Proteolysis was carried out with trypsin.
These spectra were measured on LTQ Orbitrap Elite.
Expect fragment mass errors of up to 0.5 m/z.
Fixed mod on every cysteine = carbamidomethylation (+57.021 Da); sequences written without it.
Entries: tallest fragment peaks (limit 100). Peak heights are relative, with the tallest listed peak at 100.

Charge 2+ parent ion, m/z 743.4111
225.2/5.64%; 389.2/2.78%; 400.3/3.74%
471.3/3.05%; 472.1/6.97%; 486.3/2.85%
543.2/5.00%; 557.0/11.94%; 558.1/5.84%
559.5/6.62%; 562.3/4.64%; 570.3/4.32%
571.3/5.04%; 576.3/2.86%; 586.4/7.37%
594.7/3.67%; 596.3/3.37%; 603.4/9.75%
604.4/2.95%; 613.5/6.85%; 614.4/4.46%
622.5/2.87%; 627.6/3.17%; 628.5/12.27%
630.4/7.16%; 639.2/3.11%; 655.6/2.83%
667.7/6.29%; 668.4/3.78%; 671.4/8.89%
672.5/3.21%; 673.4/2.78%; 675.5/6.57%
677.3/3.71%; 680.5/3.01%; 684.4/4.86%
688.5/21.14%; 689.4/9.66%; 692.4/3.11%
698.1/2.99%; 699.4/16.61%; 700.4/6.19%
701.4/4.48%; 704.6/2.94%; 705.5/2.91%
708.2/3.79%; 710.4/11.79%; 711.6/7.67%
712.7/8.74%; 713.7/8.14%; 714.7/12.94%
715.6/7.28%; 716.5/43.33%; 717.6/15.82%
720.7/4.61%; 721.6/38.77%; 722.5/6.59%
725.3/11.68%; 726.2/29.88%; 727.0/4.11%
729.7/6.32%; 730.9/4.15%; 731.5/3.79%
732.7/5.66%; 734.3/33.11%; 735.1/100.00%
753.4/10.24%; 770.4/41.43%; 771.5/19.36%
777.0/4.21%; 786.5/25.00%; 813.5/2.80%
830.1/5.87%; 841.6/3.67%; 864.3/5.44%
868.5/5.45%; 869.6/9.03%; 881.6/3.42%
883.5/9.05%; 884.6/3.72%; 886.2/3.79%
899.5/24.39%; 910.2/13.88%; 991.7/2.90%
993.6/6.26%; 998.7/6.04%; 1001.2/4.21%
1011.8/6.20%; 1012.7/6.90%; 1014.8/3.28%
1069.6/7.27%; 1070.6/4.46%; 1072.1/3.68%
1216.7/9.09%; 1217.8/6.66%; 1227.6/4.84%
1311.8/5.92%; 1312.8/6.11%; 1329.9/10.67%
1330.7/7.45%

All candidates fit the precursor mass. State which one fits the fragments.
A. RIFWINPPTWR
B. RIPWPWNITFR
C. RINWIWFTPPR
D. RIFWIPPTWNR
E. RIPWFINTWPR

Selected: D, RIFWIPPTWNR.

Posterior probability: 99%
Peak annotations:
- a3, 389.2
- b3-NH3, 400.3
- y4, 576.3
- b4-NH3, 586.4
- b4, 603.4
- b4 M+1, 604.4
- a5, 688.5
- b5-NH3, 699.4
- b5-NH3 M+1, 700.4
- b5, 716.5
- b5 M+1, 717.6
- precursor-H2O^2, 734.3
- y6-NH3, 753.4
- y6, 770.4
- y6 M+1, 771.5
- b6, 813.5
- y7, 883.5
- y7 M+1, 884.6
- b8-H2O, 993.6
- b8, 1011.8
- y8, 1069.6
- y8 M+1, 1070.6
- y9, 1216.7
- y9 M+1, 1217.8
- y10-NH3, 1312.8
- y10, 1329.9
- y10 M+1, 1330.7